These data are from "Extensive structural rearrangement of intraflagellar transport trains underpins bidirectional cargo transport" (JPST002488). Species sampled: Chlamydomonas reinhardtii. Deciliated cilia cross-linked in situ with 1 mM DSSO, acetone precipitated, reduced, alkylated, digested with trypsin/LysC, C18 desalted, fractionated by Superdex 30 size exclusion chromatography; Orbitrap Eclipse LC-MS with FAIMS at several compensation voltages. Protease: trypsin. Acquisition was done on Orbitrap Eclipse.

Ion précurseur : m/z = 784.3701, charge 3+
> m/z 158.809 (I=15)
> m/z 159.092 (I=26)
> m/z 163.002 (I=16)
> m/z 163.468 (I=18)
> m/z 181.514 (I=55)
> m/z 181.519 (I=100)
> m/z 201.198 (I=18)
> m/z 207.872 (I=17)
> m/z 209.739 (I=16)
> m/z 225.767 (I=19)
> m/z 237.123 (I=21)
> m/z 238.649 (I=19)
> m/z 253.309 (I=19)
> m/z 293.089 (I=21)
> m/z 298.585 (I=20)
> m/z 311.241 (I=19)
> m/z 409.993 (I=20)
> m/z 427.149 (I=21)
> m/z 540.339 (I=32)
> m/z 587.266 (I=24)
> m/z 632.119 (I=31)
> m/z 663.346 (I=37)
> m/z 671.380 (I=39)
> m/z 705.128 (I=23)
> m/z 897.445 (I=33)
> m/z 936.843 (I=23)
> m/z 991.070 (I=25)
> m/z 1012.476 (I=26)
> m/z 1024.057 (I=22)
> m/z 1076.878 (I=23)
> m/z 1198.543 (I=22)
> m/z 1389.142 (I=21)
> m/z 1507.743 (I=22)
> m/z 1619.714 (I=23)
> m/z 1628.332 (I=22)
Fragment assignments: 663.346: y6; 897.445: y8 +YA; 1012.476: y9 +D; 1198.543: y10 +W; 237.123: a2; 159.092: W immonium
Assignment: TYYIQAEAVNWDYAPAGYQK (0.60)
Observed mass: 2350.088 Da